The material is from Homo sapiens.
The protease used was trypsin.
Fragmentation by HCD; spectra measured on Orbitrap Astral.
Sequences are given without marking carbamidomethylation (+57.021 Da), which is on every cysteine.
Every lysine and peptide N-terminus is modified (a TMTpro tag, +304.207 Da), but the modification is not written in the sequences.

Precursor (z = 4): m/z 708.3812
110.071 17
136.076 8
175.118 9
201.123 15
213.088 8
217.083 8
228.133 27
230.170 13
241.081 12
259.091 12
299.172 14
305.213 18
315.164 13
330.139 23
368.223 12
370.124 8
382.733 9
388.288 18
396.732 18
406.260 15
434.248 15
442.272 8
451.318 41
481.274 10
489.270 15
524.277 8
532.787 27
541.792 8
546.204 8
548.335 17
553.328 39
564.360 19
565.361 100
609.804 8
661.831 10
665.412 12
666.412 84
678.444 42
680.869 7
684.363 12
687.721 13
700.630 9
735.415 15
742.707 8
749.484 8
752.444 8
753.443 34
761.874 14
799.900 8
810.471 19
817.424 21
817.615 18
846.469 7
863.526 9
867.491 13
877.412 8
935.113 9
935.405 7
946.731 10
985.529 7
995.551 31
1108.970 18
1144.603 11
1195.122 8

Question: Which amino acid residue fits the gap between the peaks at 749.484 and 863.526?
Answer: Gap of 114.042 observed, consistent with residue mass 114.043 for asparagine (N).

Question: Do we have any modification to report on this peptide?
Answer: No, there is none to report.

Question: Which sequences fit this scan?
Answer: TFLSGGQSEEEASINLNAINK (confidence 99%)

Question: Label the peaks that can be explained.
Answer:
- internal LS, 201.123
- internal SE, 217.083
- internal IN, 228.133
- internal EE-H2O, 241.081
- internal EE, 259.091
- internal LNA, 299.172
- tag ion, 305.213
- internal SIN, 315.164
- internal SGGQ, 330.139
- b1+, 406.260
- y1+, 451.318
- y2-NH3+, 548.335
- b2+, 553.328
- y2+, 565.361
- b3+, 666.412
- y3+, 678.444
- y4+, 749.484
- b4+, 753.443
- b5+, 810.471
- y5+, 863.526
- b6+, 867.491
- b7+, 995.551

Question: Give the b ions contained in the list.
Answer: b1, b2, b3, b4, b5, b6 and b7.

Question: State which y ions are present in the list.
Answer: y1, y2, y3, y4 and y5.